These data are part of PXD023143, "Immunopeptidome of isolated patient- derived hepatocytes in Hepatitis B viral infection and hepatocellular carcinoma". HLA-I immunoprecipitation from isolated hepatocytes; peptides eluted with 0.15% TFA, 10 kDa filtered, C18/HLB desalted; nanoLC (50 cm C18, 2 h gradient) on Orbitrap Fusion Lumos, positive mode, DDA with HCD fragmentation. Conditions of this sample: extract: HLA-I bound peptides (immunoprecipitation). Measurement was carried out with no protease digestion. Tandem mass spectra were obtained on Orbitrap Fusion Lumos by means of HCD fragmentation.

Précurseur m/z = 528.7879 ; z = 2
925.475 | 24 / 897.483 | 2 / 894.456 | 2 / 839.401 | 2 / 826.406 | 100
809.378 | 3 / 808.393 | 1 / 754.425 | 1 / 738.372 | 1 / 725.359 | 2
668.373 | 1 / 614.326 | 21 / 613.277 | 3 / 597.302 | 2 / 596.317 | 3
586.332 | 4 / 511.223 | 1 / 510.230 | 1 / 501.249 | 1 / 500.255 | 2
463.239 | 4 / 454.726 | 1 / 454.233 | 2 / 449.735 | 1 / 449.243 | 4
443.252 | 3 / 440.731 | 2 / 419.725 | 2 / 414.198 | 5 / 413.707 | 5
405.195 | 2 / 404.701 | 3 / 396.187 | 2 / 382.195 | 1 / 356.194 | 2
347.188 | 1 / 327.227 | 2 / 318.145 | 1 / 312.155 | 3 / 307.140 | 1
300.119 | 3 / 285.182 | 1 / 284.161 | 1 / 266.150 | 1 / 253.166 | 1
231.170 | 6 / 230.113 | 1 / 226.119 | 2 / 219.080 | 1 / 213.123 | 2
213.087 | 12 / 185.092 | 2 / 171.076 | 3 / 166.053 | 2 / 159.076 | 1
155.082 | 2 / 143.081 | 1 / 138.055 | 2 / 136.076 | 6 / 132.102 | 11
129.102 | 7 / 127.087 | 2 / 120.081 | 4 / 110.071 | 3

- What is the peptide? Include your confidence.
  1. LREQSPDVL 0.98

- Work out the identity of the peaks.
  y1 at 132.102; SP internal at 185.092; PD internal at 213.087; y2 at 231.170; b2-17 at 253.166; SPD internal at 300.119; PDV internal at 312.155; b6-18^2 at 347.188; b6^2 at 356.194; b7-18^2 at 404.701; b7-17^2 at 405.195; b7^2 at 413.707; y4 at 443.252; b8-18^2 at 454.233; b8-17^2 at 454.726; b8^2 at 463.239; a5 at 586.332; b5-18 at 596.317; b5-17 at 597.302; b5 at 614.326; b7-18 at 808.393; b7-17 at 809.378; b7 at 826.406; a8 at 897.483; b8 at 925.475